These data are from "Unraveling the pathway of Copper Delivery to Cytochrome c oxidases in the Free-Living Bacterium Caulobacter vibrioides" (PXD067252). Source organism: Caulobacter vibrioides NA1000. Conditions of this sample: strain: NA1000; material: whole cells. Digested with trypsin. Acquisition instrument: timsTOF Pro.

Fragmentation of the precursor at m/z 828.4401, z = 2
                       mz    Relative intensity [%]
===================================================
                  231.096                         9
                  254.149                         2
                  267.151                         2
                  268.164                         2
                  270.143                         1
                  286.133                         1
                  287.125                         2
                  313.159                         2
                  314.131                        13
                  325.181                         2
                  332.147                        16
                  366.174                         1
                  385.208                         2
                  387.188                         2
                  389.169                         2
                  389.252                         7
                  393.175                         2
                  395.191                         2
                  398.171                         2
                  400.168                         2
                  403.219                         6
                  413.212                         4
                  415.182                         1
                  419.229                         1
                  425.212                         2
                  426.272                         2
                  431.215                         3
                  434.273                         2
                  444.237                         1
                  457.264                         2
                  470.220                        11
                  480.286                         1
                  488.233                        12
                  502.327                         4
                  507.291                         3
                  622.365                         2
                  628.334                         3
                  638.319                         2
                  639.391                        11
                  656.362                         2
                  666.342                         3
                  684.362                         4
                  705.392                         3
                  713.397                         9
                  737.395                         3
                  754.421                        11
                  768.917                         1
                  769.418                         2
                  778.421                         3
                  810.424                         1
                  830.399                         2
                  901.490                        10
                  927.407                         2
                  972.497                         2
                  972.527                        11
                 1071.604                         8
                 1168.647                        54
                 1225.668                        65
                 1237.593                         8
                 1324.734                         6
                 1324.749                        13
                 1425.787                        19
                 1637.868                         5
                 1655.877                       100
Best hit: TETVGPVAFDHLLTR
Certainty: 80%
Close rivals: TETVGPVAFDHLITR - 20%
Leucine and isoleucine cannot be told apart here.
Measured neutral mass: 1654.866 Da
Marked peaks (first sequence): [(389.252, "y3"), (502.327, "y4"), (639.391, "y5"), (754.421, "y6"), (901.490, "y7"), (972.527, "y8"), (1071.604, "y9"), (1168.647, "y10"), (1225.668, "y11"), (1324.734, "y12"), (1425.787, "y13"), (713.397, "y13^2"), (231.096, "b2"), (332.147, "b3"), (431.215, "b4"), (488.233, "b5"), (684.362, "b7"), (622.365, "y5-NH3"), (768.917, "y14-H2O^2"), (769.418, "y14-NH3^2"), (314.131, "b3-H2O"), (470.220, "b5-H2O"), (666.342, "b7-H2O"), (737.395, "b8-H2O"), (403.219, "a4"), (656.362, "a7"), (1655.877, "parent"), (254.149, "int VGP"), (268.164, "int PVA"), (387.188, "int ETVG")]